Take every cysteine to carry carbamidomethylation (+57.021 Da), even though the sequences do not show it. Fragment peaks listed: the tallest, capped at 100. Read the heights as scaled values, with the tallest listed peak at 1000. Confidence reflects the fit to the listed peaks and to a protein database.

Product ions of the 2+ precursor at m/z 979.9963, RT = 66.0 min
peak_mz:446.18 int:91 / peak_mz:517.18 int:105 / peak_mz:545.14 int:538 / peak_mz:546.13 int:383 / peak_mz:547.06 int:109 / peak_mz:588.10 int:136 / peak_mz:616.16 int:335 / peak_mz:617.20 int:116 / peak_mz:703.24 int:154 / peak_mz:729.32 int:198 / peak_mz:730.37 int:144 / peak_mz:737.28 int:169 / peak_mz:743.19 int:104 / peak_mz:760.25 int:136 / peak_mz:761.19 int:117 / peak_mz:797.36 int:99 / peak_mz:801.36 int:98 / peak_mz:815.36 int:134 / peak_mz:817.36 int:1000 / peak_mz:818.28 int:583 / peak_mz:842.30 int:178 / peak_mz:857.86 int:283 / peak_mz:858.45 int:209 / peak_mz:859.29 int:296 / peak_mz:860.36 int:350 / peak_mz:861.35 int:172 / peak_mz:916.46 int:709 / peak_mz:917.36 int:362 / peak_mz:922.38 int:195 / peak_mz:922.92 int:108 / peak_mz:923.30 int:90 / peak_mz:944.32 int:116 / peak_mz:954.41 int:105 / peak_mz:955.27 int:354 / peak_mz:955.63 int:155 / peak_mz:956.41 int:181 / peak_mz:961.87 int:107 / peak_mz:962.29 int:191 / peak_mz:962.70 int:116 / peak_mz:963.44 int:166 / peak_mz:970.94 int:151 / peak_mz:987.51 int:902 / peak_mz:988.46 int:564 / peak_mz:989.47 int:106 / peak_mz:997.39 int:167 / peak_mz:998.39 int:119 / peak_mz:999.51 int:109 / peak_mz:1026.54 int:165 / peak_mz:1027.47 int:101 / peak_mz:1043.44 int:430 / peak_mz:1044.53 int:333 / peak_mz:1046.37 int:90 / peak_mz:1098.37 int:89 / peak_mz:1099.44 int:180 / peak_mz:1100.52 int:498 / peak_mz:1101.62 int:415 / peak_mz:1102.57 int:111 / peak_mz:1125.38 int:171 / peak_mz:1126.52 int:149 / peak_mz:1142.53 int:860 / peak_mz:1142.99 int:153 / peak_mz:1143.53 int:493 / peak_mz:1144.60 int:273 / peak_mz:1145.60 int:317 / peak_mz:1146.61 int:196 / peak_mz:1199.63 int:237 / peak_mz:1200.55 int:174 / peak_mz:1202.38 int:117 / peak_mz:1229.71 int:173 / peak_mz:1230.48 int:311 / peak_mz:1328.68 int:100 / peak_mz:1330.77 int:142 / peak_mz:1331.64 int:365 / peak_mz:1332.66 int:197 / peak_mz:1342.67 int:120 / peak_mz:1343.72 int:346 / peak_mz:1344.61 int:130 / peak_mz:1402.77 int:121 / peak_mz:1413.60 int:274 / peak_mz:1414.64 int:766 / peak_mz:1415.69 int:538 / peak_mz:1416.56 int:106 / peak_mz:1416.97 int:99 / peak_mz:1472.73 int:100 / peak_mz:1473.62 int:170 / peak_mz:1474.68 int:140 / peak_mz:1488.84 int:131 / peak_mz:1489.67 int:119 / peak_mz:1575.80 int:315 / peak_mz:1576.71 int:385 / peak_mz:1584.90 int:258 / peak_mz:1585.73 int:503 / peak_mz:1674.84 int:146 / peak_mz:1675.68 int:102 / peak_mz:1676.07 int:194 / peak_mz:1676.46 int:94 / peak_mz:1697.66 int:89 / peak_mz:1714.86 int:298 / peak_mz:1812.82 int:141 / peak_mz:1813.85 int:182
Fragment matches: 703.24 is y7 | 817.36 is y8 | 916.46 is y9 | 987.51 is y10 | 1100.52 is y11 | 1199.63 is y12 | 1328.68 is y13 | 1488.84 is y14 | 1575.80 is y15 | 1674.84 is y16 | 922.92 is y18 2+ | 760.25 is b7 | 859.29 is b8 | 1043.44 is b10 | 1142.53 is b11 | 1812.82 is b18 | 743.19 is b7-NH3 | 842.30 is b8-NH3 | 954.41 is b9-H2O | 1026.54 is b10-NH3 | 970.94 is parent-H2O 2+ | 818.28 is y8 isotope | 917.36 is y9 isotope | 988.46 is y10 isotope | 1027.47 is b10-NH3 isotope | 1044.53 is b10 isotope | 1101.62 is y11 isotope | 1200.55 is y12 isotope | 1489.67 is y14 isotope | 1576.71 is y15 isotope | 1675.68 is y16 isotope | 1813.85 is b18 isotope
Call: NAVVSCEVIAVNDGGVEVK (0.99)
Monoisotopic mass: 1957.9779 Da
Intensity explained: 42%
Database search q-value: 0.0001
Observed mass: 1957.978 Da
Residues the ladder does not order: A2-V3, D13-V18

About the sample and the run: The material is from Rhizobium cf. leguminosarum. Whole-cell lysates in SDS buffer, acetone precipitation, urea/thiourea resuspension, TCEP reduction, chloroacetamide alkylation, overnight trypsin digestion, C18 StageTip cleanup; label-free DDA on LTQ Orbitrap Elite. Recorded for this sample: material: whole cell lysate; treatment: sulfoquinovose. Protein cleavage by trypsin. MS instrument: LTQ Orbitrap Elite | fragmentation: CID. Fragments were measured at unit resolution, so match them within 0.5 m/z.